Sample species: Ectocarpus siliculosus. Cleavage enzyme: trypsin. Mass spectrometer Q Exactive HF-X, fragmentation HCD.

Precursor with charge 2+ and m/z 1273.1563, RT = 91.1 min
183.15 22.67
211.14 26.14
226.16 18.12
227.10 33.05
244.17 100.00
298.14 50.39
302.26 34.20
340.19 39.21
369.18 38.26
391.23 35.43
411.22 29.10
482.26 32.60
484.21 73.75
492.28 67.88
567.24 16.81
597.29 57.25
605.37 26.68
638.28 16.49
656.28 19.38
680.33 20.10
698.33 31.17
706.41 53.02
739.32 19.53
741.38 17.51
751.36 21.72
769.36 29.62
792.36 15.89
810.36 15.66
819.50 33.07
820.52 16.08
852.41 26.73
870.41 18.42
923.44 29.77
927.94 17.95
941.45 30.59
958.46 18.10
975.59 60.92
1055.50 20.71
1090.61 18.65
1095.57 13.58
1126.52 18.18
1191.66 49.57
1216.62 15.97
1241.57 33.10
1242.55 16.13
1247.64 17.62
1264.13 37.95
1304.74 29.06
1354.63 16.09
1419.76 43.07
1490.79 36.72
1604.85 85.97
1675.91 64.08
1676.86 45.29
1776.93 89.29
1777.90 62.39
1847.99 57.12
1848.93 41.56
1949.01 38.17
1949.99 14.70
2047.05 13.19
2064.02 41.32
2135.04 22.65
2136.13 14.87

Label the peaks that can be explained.
244.17 y2 +PK, 391.23 y3 +F, 492.28 y4 +T, 605.37 y5 +I, 706.41 y6 +T, 819.50 y7 +L, 975.59 y9 +GV, 1090.61 y10 +D, 1191.66 y11 +T, 1304.74 y12 +L, 1419.76 y13 +D, 1490.79 y14 +A, 1604.85 y15 +N, 1675.91 y16 +A, 1776.93 y17 +T, 1847.99 y18 +A, 1949.01 y19 +T, 2064.02 y20 +D, 1216.62 y24 2+, 211.14 b2 +LP, 340.19 b3 +E, 411.22 b4 +A, 482.26 b5 +A, 597.29 b6 +D, 698.33 b7 +T, 769.36 b8 +A, 870.41 b9 +T, 941.45 b10 +A, 1055.50 b11 +N, 1126.52 b12 +A, 1241.57 b13 +D, 1354.63 b14 +L, 226.16 y2-H2O, 2047.05 y20-NH3, 680.33 b7-H2O, 751.36 b8-H2O, 852.41 b9-H2O, 923.44 b10-H2O, 183.15 a2, 741.38 a8, 1264.13 precursor-H2O 2+, 227.10 internal-PE, 298.14 internal-PEA, 369.18 internal-PEAA, 484.21 internal-PEAAD

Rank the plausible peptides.
LPEAADTATANADLTDGVLTITFPK (confident, 99%)

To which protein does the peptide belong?
Small heat shock protein heat shock protein 20 (HSP20, D7FUU6), residues 140 to 164.